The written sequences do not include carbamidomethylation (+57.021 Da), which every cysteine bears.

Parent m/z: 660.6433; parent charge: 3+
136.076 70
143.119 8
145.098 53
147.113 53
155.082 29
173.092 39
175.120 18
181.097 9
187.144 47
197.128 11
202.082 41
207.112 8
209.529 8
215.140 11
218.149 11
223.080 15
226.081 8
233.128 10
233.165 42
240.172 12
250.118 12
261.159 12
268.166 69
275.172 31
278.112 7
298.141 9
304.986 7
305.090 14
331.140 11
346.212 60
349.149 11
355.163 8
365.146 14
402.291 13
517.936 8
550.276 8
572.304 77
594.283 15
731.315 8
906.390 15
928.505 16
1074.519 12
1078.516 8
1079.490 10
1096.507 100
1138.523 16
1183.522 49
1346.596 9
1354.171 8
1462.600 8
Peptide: ATIFSNYSPYNQPEAGAK + a sodium ion in place of a proton (+21.982 Da) (site open)
Confidence: fairly high
Organism: Sordaria macrospora | Precursor neutral mass: 1978.908 Da
Peak identities:
1096.507,y10
136.076,imm. Y
268.166,b3-H2O
346.212,y4
147.113,y1
145.098,a2
1183.522,y11
187.144,internal TI-CO
233.165,internal IF-CO
202.082,internal SN
173.092,b2
275.172,y3
155.082,b2-H2O
594.283,y6
365.146,internal SNY
250.118,internal NY-CO
261.159,internal IF
349.149,internal FSN
215.140,internal TI
197.128,internal TI-H2O
218.149,y2
331.140,internal FSN-H2O
1079.490,y10-NH3
1346.596,y12
278.112,internal NY

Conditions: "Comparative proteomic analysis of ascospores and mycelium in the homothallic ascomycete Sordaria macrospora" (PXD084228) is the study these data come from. The sample analysed here came from Sordaria macrospora. Conditions of this sample: genotype: wild type; medium: SWG medium. Proteins were proteolysed with trypsin. MS/MS on Q Exactive HF, fragmentation by HCD.